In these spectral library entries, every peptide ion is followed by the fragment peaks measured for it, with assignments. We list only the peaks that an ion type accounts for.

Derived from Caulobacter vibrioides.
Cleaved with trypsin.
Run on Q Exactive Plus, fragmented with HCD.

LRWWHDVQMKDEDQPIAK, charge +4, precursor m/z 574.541
159.09 12 immonium W
200.14 25 y2-H2O
201.12 13 y2-NH3
218.15 73 y2
253.17 9 b2-NH3
390.21 11 b5^2
428.29 52 y4
447.72 100 b6^2
497.26 42 b7^2
499.25 12 b11^3
539.32 11 y5-NH3
561.28 61 b8^2
580.60 10 b13^3
614.36 9 a4
623.29 13 b14^3
623.62 25 b14^3 iso1
626.80 9 b9^2
627.31 12 b9^2 iso1
642.34 11 b4
894.44 11 b6
915.43 11 y8
Estimated probability: 99%

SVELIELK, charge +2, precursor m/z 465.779
72.08 12 immonium V
84.08 2 immonium K-NH3
86.10 61 immonium L/I
102.06 3 immonium E
129.10 5 y1-H2O
130.09 2 y1-NH3
147.11 7 y1
159.11 100 a2
187.11 23 b2
199.18 2 int(LI-CO)
215.14 3 int(EL-CO)
225.12 1 int(EL-H2O)
227.18 2 int(LI)
243.13 14 int(EL)
260.20 11 y2
316.15 3 b3
338.21 2 int(ELI-H2O)
356.22 6 int(ELI)
371.23 6 y3-H2O
389.24 6 y3
485.26 5 int(ELIE)
502.32 6 y4
615.41 6 y5
726.44 3 y6-H2O
744.45 14 y6
Estimated probability: 99%